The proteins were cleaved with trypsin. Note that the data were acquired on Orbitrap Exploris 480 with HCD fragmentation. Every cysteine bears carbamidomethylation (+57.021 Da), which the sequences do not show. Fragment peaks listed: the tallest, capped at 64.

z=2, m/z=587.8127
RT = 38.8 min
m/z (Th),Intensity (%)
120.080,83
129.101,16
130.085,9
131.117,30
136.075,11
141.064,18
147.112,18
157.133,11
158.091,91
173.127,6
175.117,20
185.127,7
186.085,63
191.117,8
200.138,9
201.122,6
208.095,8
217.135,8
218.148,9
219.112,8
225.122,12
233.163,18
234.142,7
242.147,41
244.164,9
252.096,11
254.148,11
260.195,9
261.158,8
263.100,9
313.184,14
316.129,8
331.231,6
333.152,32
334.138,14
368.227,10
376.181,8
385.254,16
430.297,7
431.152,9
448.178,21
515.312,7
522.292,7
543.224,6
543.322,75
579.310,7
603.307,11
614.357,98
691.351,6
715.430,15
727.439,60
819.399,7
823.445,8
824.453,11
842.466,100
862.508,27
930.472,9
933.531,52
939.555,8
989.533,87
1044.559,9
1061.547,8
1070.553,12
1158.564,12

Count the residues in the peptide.
It contains 11 residues.

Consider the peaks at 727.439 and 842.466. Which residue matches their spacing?
The step is 115.027; aspartate (D) has residue mass 115.027 and matches it.

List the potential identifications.
NAFDLAGTPLR
Conf.: 99%

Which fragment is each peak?
ion	m/z
F immonium	120.080
int LA-28	157.133
a2	158.091
y1	175.117
int LA	185.127
b2	186.085
int AF-28	191.117
int AF	219.112
int FD	263.100
b3-17	316.129
b3	333.152
int AFD	334.138
y3-17	368.227
int FDL	376.181
y3	385.254
b4-17	431.152
b4	448.178
y5	543.322
y6	614.357
y7	727.439
y8-18	824.453
y8	842.466
y9	989.533
Likely interfering peptide: LQAFEGVVIAK, charge 2, m/z 587.84; its peaks: y1 147.112, y2 218.148, b2 242.147, b3 313.184, y3 331.231, y4 430.297, y7 715.430, y9 933.531